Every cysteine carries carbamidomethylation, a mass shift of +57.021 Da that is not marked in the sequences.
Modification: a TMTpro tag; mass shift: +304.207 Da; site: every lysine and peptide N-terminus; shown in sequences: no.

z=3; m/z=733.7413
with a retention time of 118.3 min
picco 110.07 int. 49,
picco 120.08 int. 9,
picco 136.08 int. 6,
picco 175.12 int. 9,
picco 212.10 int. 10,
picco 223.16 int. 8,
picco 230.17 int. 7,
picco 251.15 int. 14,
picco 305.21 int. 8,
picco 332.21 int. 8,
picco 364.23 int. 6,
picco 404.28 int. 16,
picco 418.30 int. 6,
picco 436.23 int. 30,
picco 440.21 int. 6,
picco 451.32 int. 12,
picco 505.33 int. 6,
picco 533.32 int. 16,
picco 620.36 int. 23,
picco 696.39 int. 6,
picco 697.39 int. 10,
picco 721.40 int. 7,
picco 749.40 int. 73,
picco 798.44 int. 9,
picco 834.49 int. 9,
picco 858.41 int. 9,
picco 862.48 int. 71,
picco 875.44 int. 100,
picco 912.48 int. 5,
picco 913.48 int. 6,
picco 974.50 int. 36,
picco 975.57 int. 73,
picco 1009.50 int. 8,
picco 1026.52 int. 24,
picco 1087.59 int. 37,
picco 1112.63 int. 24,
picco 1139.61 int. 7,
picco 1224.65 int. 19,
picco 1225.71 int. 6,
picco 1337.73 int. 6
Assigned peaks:
110.07 immonium H
120.08 immonium F
175.12 y(1)
212.10 internal-PN
223.16 internal-LH-CO
251.15 internal-LH
305.21 whole tag
364.23 internal-ILH
404.28 b(1)
436.23 y(3)
440.21 internal-PNID
505.33 b(2)
620.36 b(3)
721.40 a(4)
749.40 b(4)
834.49 a(5)
858.41 y(7)-NH3
862.48 b(5)
875.44 y(7)
974.50 y(8)
975.57 b(6)
1087.59 y(9)
1112.63 b(7)
1224.65 y(10)
1225.71 b(8)
1337.73 y(11)
Best match: VTDEILHLVPNIDNFR 99%
PTMs: only the fixed ones
Theoretical neutral mass: 2198.2020 Da
Precursor mass error: +0.0 ppm
Matched intensity: 84%
Bonds covered: 11 of 15
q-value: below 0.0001
From protein: Poly(A) polymerase alpha (Papola, Q61183)
Location: 206-221
Protein's organism: Mus musculus
Neutral mass: 2198.202 Da
Stretches of unproven order: P10-D13, N14-F15

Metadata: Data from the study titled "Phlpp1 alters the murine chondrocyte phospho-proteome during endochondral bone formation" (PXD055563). Source organism: Mus musculus. The sample: material: chondrocytes; extract: total protein (unenriched); fraction: 09. Proteolytic enzyme: trypsin. The data come from Orbitrap Fusion Lumos.